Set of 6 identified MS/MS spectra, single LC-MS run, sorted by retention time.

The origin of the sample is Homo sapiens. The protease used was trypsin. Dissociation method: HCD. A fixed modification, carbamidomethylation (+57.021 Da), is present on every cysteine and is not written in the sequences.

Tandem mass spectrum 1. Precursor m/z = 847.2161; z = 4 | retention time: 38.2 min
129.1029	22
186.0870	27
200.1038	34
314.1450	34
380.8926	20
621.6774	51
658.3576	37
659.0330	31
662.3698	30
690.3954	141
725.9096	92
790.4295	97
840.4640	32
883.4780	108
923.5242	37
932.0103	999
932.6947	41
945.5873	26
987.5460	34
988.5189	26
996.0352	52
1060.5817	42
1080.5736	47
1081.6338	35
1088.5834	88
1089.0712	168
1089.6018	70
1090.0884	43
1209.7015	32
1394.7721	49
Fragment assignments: 790.4295 is y(7), 380.8926 is y(10)+++ +PRP, 690.3954 is y(13)++ +PAA, 725.9096 is y(14)++ +A, 883.4780 is y(17)++ +SVE, 932.0103 is y(18)++ +P, 621.6774 is y(18)+++, 996.0352 is y(19)++ +Q, 1088.5834 is y(22)++ +GGA, 1081.6338 is b(11), 1209.7015 is b(12) +Q, 662.3698 is b(14)++ +GG, 1394.7721 is b(15) +A, 186.0870 is int QG, 200.1038 is int AQ, 314.1450 is int QGQ
Proposed sequence: KILAAQGQLSAQGGAQPSVEAPAAPRPTATQLTR picked at isotope +1
Reliability: 0.85
Other candidates: something unlisted (prob. 0.15)
Elemental formula: C145H246N46O47; Organism: Homo sapiens; Observed mass: 3384.835 Da (M+1 peak)

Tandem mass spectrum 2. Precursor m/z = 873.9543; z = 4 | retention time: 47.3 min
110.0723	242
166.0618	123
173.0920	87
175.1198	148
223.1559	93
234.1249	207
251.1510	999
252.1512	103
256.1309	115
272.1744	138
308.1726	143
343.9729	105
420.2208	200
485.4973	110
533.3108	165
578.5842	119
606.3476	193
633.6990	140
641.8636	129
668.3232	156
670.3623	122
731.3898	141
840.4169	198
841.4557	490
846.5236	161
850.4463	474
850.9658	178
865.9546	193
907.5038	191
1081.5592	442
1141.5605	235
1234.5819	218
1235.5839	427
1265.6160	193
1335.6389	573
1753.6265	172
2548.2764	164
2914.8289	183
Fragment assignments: 175.1198 is y(1) +R, 420.2208 is y(4) +SSA, 533.3108 is y(5) +L, 670.3623 is y(6) +H, 1234.5819 is y(11), 1335.6389 is y(12) +T, 668.3232 is y(12)++, 840.4169 is y(16)++, 251.1510 is b(2) +LH, 308.1726 is b(3) +G, 846.5236 is b(8), 606.3476 is b(11)++ +VHE, 641.8636 is b(12)++ +A, 850.4463 is b(17)++, 1265.6160 is y(25)-NH3++, 841.4557 is b(17)-H2O++, 223.1559 is a(2), 173.0920 is int TA, 110.0723 is immonium H, 1235.5839 is y(11) 13C
Proposed sequence: LHGLQAILVHEASGTTAITATATGYQESHLSSAR picked at isotope +1
Reliability: 0.90
Elemental formula: C150H243N45O51; Organism: Homo sapiens; Observed mass: 3491.788 Da (M+1 peak)

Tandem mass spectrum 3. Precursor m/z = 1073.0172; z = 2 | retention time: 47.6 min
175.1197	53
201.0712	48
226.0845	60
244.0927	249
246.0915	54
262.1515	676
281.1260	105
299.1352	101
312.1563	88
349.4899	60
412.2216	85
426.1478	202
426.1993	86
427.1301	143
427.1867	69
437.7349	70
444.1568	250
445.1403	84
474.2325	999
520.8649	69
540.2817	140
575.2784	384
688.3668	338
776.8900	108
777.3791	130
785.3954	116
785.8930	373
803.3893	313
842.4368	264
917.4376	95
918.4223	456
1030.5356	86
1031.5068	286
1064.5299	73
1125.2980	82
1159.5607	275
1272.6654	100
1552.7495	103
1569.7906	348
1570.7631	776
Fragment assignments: 175.1197 is y(1) +R, 262.1515 is y(2) +S, 474.2325 is y(4) +PD, 575.2784 is y(5) +T, 688.3668 is y(6) +L, 803.3893 is y(7) +D, 918.4223 is y(8) +N[Deamidated], 1031.5068 is y(9) +L, 1159.5607 is y(10) +Q, 1272.6654 is y(11) +L, 785.8930 is y(14)++ +PSN, 842.4368 is y(15)++ +L, 244.0927 is b(2) +EN, 1570.7631 is b(14), 776.8900 is y(14)-H2O++, 777.3791 is y(14)-NH3++, 226.0845 is b(2)-H2O, 444.1568 is b(4)-H2O, 445.1403 is b(4)-NH3, 1552.7495 is b(14)-H2O, 246.0915 is int NM, 281.1260 is int PSN-H2O, 299.1352 is int PSN, 412.2216 is int LPSN, 540.2817 is int PSNLQ
Proposed sequence: ENMSLPSNLQLN[Deamidated]DLTPDSR
Reliability: 0.98
Elemental formula: C88H145N25O35S; Organism: Homo sapiens; Observed mass: 2144.020 Da

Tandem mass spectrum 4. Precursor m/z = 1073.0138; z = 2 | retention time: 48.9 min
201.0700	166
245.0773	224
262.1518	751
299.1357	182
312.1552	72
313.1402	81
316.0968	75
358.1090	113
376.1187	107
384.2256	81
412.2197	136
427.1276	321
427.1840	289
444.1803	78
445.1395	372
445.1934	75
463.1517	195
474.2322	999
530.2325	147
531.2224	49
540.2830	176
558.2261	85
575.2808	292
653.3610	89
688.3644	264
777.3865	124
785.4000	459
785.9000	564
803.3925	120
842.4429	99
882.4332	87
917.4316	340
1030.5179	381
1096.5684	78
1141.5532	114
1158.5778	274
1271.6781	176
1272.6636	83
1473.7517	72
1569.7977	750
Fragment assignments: 262.1518 is y(2) +SR, 474.2322 is y(4) +PD, 575.2808 is y(5) +T, 688.3644 is y(6) +L, 803.3925 is y(7) +D, 917.4316 is y(8) +N, 1030.5179 is y(9) +L, 1158.5778 is y(10) +Q, 1569.7977 is y(14), 785.4000 is y(14)++, 245.0773 is b(2) +EN[Deamidated], 376.1187 is b(3) +M, 463.1517 is b(4) +S, 1141.5532 is y(10)-NH3, 358.1090 is b(3)-H2O, 445.1395 is b(4)-H2O, 558.2261 is b(5)-H2O, 299.1357 is int PSN, 412.2197 is int LPSN, 540.2830 is int PSNLQ, 653.3610 is int PSNLQL, 785.9000 is y(14)++ 13C
Proposed sequence: EN[Deamidated]MSLPSNLQLNDLTPDSR
Reliability: 0.99
Elemental formula: C88H145N25O35S; Organism: Homo sapiens; Observed mass: 2144.013 Da

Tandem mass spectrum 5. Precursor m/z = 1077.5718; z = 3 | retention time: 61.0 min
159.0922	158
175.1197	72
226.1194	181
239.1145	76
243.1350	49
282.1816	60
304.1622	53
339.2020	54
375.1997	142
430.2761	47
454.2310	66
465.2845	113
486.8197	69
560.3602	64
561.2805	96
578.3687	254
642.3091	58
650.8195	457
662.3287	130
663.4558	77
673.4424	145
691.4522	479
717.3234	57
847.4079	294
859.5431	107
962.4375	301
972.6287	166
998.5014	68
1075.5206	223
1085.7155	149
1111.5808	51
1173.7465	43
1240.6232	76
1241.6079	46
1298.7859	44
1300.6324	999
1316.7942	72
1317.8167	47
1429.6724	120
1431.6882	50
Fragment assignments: 175.1197 is y(1) +R, 304.1622 is y(2) +E, 375.1997 is y(3) +A, 561.2805 is y(4) +W, 662.3287 is y(5) +T, 847.4079 is y(7) +GQ, 962.4375 is y(8) +D, 1075.5206 is y(9) +I, 1300.6324 is y(11) +PQ, 650.8195 is y(11)++, 1429.6724 is y(12) +E, 239.1145 is b(2) +HT, 465.2845 is b(4) +LL, 578.3687 is b(5) +L, 691.4522 is b(6) +L, 859.5431 is b(8) +PA, 430.2761 is b(8)++, 972.6287 is b(9) +L, 486.8197 is b(9)++, 1085.7155 is b(10) +L, 1316.7942 is b(13) +SSG, 642.3091 is y(11)-NH3++, 560.3602 is b(5)-H2O, 673.4424 is b(6)-H2O, 1298.7859 is b(13)-H2O, 663.4558 is a(6), 226.1194 is int PQ, 243.1350 is int EL, 282.1816 is int LPA, 339.2020 is int PQI, 454.2310 is int PQID, 159.0922 is immonium W
Proposed sequence: HTLLLLPALLSSGWGELEPQIDGQTWAER
Reliability: 0.99
Elemental formula: C147H228N38O44; Organism: Homo sapiens; Observed mass: 3229.694 Da

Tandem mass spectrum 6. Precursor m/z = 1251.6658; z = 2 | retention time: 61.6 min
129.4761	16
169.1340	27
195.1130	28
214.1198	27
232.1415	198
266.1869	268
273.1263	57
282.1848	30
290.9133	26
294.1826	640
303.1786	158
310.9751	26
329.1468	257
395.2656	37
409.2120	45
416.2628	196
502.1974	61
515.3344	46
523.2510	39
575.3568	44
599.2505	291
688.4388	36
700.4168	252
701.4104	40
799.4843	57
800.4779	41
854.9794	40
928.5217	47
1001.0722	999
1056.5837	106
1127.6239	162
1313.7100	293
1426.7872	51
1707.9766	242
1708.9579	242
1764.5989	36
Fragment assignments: 232.1415 is y(2) +GR, 303.1786 is y(3) +A, 416.2628 is y(4) +L, 515.3344 is y(5) +V, 700.4168 is y(7) +GQ, 799.4843 is y(8) +V, 928.5217 is y(9) +E, 1056.5837 is y(10) +Q, 1127.6239 is y(11) +A, 1313.7100 is y(12) +W, 1426.7872 is y(13) +L, 1707.9766 is y(16) +PAL, 1001.0722 is y(19)++ +PPV, 273.1263 is b(2) +[Acetyl]-MV, 502.1974 is b(4) +ND, 599.2505 is b(5) +P, 195.1130 is int PP, 214.1198 is int VN, 282.1848 is int PAL, 294.1826 is int PPV, 329.1468 is int VND, 395.2656 is int PALL, 409.2120 is int DPPV, 575.3568 is int PPVPAL
Proposed sequence: [Acetyl]-MVNDPPVPALLWAQEVGQVLAGR
Reliability: 0.99
Elemental formula: C113H180N30O32S; Organism: Homo sapiens; Observed mass: 2501.317 Da